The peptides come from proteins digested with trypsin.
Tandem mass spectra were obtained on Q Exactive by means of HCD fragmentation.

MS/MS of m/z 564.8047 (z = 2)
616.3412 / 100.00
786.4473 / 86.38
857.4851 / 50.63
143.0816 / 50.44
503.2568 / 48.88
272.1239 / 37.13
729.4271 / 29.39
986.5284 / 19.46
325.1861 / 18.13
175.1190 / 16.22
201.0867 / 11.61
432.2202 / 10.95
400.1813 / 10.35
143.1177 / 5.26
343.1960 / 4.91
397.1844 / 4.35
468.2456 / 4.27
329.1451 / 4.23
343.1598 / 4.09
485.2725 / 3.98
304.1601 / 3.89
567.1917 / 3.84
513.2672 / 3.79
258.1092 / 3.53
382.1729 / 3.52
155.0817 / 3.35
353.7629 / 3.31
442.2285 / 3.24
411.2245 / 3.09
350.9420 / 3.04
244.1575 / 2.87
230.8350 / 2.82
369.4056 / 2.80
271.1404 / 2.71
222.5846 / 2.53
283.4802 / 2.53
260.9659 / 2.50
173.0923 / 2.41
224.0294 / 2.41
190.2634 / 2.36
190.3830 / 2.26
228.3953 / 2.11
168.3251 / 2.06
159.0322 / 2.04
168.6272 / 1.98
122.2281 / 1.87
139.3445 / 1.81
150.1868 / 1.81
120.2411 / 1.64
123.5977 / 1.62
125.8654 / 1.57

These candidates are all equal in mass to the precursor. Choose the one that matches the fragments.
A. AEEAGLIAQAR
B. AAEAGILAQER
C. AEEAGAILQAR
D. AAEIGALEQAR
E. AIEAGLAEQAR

Selected: B, AAEAGILAQER.

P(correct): 0.99
Annotated peaks: 143.0816: b2; 173.0923: internal AE-CO; 175.1190: y1; 201.0867: internal AE; 258.1092: internal QE; 272.1239: b3; 304.1601: y2; 329.1451: internal AQE; 343.1598: b4; 382.1729: b5-H2O; 400.1813: b5; 432.2202: y3; 442.2285: internal LAQE; 485.2725: a6; 503.2568: y4; 513.2672: b6; 616.3412: y5; 729.4271: y6; 786.4473: y7; 857.4851: y8; 986.5284: y9